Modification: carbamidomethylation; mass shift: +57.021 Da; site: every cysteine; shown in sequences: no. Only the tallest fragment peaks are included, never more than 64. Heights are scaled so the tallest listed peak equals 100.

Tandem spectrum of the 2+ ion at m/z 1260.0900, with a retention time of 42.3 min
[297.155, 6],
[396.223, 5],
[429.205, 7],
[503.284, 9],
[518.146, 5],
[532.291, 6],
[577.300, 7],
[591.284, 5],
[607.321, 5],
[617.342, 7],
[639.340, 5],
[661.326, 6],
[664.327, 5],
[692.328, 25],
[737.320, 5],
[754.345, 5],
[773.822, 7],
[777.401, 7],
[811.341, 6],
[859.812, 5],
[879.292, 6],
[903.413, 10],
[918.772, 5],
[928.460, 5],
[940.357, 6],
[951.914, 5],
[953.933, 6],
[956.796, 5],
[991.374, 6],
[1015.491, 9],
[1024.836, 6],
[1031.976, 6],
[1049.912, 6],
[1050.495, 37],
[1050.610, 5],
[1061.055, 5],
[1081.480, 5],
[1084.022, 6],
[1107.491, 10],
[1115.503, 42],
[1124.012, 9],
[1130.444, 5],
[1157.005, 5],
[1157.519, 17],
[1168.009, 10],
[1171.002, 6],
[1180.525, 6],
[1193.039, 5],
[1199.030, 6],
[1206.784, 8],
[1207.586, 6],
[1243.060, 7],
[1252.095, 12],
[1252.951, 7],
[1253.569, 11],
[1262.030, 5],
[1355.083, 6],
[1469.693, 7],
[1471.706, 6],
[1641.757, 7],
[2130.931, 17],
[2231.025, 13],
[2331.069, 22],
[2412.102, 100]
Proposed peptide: TAAAYVDPNFPENNSDPVNNVTVA
Certainty: 0.90
Mods: none; Molecular formula: C109H163N29O40; Precursor mass error: +1.7 ppm; Explained intensity: 40%; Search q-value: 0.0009; Protein match: RagB/SusD domain protein (Fjoh_4558, A5FB66); Position in protein: 401-424; Precursor neutral mass: 2518.165 Da; Peptide ends: one end was not made by the enzyme; Residues the ladder does not order: T1-V6, P8-N9, P11-N14, D16-N19, V21-T22, V23-A24
Explained peaks: 503.284 (y5); 928.460 (y9); 1015.491 (y10); 1469.693 (y14); 577.300 (b6); 692.328 (b7); 903.413 (b9); 1050.495 (b10); 2130.931 (b20); 2331.069 (b22); 297.155 (b4-H2O); 2412.102 (b23-H2O)

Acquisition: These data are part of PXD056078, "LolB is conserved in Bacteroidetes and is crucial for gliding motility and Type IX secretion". Source organism: Flavobacterium johnsoniae. Proteolysis was carried out with trypsin. The spectra were recorded on timsTOF Pro.